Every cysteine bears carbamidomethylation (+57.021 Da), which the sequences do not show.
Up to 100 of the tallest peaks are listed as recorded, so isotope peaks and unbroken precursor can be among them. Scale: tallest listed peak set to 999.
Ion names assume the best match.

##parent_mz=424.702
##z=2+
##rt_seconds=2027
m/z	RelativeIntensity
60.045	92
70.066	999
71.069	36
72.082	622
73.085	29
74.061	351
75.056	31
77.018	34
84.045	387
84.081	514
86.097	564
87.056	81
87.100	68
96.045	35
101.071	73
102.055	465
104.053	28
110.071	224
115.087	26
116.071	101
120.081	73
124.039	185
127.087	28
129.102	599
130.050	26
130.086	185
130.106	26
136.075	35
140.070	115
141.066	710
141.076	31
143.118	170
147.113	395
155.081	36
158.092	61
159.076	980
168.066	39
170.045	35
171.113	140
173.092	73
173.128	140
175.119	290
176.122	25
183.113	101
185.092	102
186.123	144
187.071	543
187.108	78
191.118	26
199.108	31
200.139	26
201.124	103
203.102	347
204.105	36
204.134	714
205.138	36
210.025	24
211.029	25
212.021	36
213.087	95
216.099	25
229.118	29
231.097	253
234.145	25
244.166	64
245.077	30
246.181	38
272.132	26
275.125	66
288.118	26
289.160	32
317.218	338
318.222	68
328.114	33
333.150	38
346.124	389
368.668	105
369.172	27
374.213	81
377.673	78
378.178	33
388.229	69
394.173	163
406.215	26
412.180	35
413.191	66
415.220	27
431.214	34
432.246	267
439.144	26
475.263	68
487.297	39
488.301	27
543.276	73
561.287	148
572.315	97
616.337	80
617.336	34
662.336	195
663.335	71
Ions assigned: y1 = 147.113, y2 = 204.134, y3 = 317.218, y4 = 432.246, y5 = 561.287, y6 = 662.336, b2 = 187.071, b3 = 288.118, y1-18 = 129.102, y1-17 = 130.086, y2-18 = 186.123, y2-17 = 187.108, y4-17 = 415.220, y5-18 = 543.276, a2 = 159.076, int TED-18 = 328.114, int TED = 346.124, Imm-T = 74.061, Imm-E-18 = 84.045, Imm-K-17 = 84.081, Imm-L/I = 86.097, Imm-E = 102.055, Imm-L/I M+1 = 87.100, y1-18 M+1 = 130.106, y2 M+1 = 205.138, y3 M+1 = 318.222, y6 M+1 = 663.335
Peptide candidates: {"GETEDIGK": "99%"}
Source protein: 4-hydroxy-3-methylbut-2-enyl diphosphate reductase (LOC100805941, I1LJH2)
Protein positions: 313-320
Neutral mass: 847.389 Da
Order taken from the database: G1-E2

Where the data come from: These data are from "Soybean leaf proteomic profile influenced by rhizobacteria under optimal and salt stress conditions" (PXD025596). Organism: Glycine max. Experimental condition: material: leaf; setting: growth chamber, vermiculite; time: 28 days after planting. Cleaved with trypsin. Which instrument? Q Exactive HF.